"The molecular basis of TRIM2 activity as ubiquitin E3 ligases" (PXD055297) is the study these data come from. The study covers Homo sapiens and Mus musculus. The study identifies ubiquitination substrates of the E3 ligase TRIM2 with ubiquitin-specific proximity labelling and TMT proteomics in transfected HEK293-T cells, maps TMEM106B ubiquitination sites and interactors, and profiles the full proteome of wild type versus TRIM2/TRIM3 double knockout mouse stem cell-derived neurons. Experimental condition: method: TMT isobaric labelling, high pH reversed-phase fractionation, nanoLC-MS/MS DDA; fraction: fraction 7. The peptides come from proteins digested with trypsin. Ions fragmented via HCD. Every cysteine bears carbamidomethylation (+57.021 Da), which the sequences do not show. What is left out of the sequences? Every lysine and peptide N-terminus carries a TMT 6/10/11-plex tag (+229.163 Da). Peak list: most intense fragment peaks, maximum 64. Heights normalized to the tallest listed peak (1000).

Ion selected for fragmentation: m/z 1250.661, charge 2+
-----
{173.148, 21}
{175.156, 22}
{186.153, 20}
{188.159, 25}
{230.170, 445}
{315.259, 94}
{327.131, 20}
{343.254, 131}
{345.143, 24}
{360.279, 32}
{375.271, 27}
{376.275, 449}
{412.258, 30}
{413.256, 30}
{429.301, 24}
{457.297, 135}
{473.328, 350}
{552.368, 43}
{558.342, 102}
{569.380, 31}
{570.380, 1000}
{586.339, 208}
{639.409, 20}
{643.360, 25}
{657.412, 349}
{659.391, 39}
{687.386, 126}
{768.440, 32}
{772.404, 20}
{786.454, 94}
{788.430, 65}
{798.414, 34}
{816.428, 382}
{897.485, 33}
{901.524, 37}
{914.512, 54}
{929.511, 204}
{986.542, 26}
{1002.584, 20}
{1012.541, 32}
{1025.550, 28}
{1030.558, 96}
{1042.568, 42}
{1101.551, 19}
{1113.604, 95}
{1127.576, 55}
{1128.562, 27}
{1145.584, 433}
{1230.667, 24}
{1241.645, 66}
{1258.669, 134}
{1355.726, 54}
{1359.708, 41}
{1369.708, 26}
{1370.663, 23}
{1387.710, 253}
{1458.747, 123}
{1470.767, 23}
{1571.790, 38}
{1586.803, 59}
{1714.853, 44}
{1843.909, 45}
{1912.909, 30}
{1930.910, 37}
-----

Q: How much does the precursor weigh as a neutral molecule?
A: By the relation M = (m/z − 1.00728) × 2, M is 2499.307 Da.

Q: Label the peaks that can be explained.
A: 376.275 = y1 +K | 473.328 = y2 +P | 570.380 = y3 +P | 657.412 = y4 +S | 786.454 = y5 +E | 914.512 = y6 +Q | 1042.568 = y7 +Q | 1113.604 = y8 +A | 1355.726 = y10 +LE | 1470.767 = y11 +D | 343.254 = b1 +L | 457.297 = b2 +N | 586.339 = b3 +E | 687.386 = b4 +T | 816.428 = b5 +E | 929.511 = b6 +L | 1030.558 = b7 +T | 1145.584 = b8 +D | 1258.669 = b9 +L | 1387.710 = b10 +E | 1458.747 = b11 +A | 1586.803 = b12 +Q | 1714.853 = b13 +Q | 1843.909 = b14 +E | 552.368 = y3-H2O | 768.440 = y5-H2O | 897.485 = y6-NH3 | 1025.550 = y7-NH3 | 798.414 = b5-H2O | 1012.541 = b7-H2O | 1127.576 = b8-H2O | 1128.562 = b8-NH3 | 1369.708 = b10-H2O | 315.259 = a1 | 429.301 = a2 | 558.342 = a3 | 659.391 = a4 | 788.430 = a5 | 1230.667 = a9 | 1359.708 = a10 | 1241.645 = parent-H2O^2 | 230.170 = cleaved tag

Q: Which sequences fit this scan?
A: LNETELTDLEAQQESPPK
ID confidence: very strong

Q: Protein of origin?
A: Zinc transporter ZIP10 (Slc39a10, Q6P5F6, Mus musculus), residues 579 to 596.

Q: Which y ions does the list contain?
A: y1, y2, y3, y4, y5, y6, y7, y8, y10 and y11.

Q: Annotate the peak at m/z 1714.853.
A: The signal at m/z 1714.853 is annotated b13: the first 13 residues (LNETELTDLEAQQ), charge 1+.